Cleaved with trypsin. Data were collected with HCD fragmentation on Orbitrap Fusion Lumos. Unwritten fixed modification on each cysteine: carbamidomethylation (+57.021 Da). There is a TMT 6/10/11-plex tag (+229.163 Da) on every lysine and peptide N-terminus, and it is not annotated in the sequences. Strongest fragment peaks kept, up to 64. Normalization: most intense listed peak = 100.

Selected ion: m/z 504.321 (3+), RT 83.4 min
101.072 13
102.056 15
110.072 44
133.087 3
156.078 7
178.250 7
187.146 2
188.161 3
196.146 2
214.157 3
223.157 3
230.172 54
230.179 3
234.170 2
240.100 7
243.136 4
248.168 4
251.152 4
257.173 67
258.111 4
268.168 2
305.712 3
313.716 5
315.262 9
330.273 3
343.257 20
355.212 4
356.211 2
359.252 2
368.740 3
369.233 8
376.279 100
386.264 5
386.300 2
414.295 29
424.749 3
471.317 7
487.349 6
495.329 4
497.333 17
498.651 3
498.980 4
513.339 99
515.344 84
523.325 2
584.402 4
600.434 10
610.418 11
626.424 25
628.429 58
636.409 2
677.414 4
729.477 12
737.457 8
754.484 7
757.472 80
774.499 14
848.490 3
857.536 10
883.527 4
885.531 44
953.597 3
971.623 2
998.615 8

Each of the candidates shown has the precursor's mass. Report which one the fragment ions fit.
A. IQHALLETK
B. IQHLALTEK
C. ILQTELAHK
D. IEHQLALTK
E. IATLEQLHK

E. Matched fragment ions of the b and y series: 3 for A, 3 for B, 6 for C, 2 for D and 14 for E.

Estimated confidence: 99%
Interpreted peaks: 376.279 = y1 | 513.339 = y2 | 515.344 = b3 | 757.472 = b5 | 257.173 = y2++ | 628.429 = b4 | 230.172 = cleaved tag | 885.531 = b6 | 110.072 = H immonium | 414.295 = b2 | 626.424 = y3 | 343.257 = b1 | 497.333 = b3-H2O | 102.056 = E immonium | 101.072 = Q immonium | 729.477 = a5 | 610.418 = b4-H2O | 857.536 = a6 | 600.434 = a4 | 315.262 = a1 | 369.233 = y4-NH3++ | 998.615 = b7 | 737.457 = y4-NH3 | 240.100 = internal-EQ-H2O | 754.484 = y4 | 487.349 = a3 | 313.716 = y3++ | 883.527 = y5 | 495.329 = y2-H2O | 251.152 = internal-LH | 243.136 = internal-LE | 258.111 = internal-EQ | 223.157 = internal-LH-CO | 498.651 = parent-NH3+++ | 359.252 = y1-NH3 | 386.300 = a2